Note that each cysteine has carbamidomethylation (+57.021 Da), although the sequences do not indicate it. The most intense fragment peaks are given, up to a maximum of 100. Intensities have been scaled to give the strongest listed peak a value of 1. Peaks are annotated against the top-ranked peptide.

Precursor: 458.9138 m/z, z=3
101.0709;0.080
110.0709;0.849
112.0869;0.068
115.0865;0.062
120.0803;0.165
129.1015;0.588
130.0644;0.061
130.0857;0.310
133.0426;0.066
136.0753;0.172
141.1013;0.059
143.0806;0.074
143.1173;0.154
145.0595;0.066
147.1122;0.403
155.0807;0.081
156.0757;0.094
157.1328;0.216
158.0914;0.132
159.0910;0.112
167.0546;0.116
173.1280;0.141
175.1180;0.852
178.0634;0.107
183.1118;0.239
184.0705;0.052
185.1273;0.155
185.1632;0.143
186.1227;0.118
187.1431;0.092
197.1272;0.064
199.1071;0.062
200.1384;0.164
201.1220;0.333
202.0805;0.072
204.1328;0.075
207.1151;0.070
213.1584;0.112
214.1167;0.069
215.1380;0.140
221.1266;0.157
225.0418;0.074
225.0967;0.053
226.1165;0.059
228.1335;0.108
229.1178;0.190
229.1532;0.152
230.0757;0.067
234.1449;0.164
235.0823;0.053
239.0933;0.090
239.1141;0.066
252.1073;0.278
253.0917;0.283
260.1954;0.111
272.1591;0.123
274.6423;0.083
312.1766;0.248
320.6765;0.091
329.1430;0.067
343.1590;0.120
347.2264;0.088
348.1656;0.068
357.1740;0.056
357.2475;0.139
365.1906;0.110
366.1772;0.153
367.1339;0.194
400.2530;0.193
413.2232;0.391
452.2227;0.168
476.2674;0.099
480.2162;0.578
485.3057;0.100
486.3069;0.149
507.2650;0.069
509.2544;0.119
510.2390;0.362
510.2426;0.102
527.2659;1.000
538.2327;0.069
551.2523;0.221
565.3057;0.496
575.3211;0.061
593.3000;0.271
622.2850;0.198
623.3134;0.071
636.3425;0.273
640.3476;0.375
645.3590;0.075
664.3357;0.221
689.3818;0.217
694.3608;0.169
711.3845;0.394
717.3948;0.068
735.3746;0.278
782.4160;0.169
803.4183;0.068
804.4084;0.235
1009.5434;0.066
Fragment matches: 175.1180 -> y1 +R, 312.1766 -> y2 +H, 413.2232 -> y3 +T, 207.1151 -> y3 2+, 527.2659 -> y4 +N, 640.3476 -> y5 +L, 320.6765 -> y5 2+, 711.3845 -> y6 +A, 782.4160 -> y7 +A, 1009.5434 -> y9 +NI, 229.1178 -> b2 +IN(deam), 366.1772 -> b3 +H, 480.2162 -> b4 +N, 593.3000 -> b5 +I, 664.3357 -> b6 +A, 735.3746 -> b7 +A, 158.0914 -> y1-NH3, 509.2544 -> y4-H2O, 510.2426 -> y4-NH3, 694.3608 -> y6-NH3, 348.1656 -> b3-H2O, 201.1220 -> a2, 452.2227 -> a4, 565.3057 -> a5, 636.3425 -> a6, 115.0865 -> int(AA-CO), 143.0806 -> int(AA), 157.1328 -> int(IA-CO), 185.1273 -> int(IA), 200.1384 -> int(NI-CO), 225.0967 -> int(N(deam)H-CO), 228.1335 -> int(NI), 239.1141 -> int(TH), 252.1073 -> int(HN), 253.0917 -> int(N(deam)H), 365.1906 -> int(HNI), 367.1339 -> int(N(deam)HN), 110.0709 -> Imm-H, 112.0869 -> Imm-R-NH3
Putative peptide: IN(deam)HNIAALNTHR
Estimated confidence: moderate
Close rivals: INHN(deam)IAALNTHR (very weak)
These differ only in where the modification sits.
Precursor neutral mass: 1373.720 Da

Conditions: The peptides result from digestion with trypsin. The instrument was Q Exactive. The peak lists were processed by MaxQuant, which moves fragments of known charge to their 1+ m/z.